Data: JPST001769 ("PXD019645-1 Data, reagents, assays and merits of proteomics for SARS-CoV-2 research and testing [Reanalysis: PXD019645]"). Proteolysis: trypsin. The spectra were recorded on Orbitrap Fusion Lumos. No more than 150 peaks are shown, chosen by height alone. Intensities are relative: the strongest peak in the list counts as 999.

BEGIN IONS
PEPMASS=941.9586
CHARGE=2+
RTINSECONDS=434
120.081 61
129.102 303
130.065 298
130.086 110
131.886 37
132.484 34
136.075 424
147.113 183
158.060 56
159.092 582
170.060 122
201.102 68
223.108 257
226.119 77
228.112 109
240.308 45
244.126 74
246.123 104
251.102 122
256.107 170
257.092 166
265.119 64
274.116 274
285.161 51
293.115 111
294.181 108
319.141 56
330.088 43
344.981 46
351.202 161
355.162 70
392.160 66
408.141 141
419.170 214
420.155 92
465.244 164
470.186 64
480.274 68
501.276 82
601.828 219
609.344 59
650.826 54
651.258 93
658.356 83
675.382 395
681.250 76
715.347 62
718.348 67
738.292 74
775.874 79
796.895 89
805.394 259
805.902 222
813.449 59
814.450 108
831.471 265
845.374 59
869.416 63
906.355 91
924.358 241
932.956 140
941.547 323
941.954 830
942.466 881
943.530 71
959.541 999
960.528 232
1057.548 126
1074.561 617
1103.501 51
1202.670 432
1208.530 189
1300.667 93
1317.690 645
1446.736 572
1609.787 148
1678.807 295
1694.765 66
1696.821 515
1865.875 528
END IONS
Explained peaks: 147.113 y1, 294.181 y2, 351.202 y3, 465.244 y4, 675.382 y6, 831.471 y7, 959.541 y8, 480.274 y8(2+), 1074.561 y9, 1202.670 y10, 601.828 y10(2+), 1317.690 y11, 1446.736 y12, 1609.787 y13, 805.394 y13(2+), 1696.821 y14, 274.116 b2, 681.250 b5, 924.358 b7, 1208.530 b9, 129.102 y1-H2O, 130.086 y1-NH3, 658.356 y6-NH3, 814.450 y7-NH3, 1057.548 y9-NH3, 1300.667 y11-NH3, 650.826 y11-NH3(2+), 715.347 y12-NH3(2+), 796.895 y13-NH3(2+), 1678.807 y14-H2O, 256.107 b2-H2O, 419.170 b3-H2O, 906.355 b7-H2O, 246.123 a2, 932.956 p-H2O(2+), 941.954 p(2+), 223.108 internal SY-CO, 244.126 internal DK, 251.102 internal SY, 265.119 internal YE-CO, 293.115 internal YE, 319.141 internal NGF, 408.141 internal YED, 120.081 immonium F, 136.075 immonium Y, 159.092 immonium W, 805.902 y13(2+) isotope
Likeliest peptide: WSYEDKDQRPLNGFK, 99%
Elemental formula: C85H123N23O26; Calculated monoisotopic mass: 1881.9010 Da; Mass error: +0.9 ppm; Matched intensity: 73%; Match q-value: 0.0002; Precursor neutral mass: 1881.903 Da; Order not fixed by the main ion series: P10-L11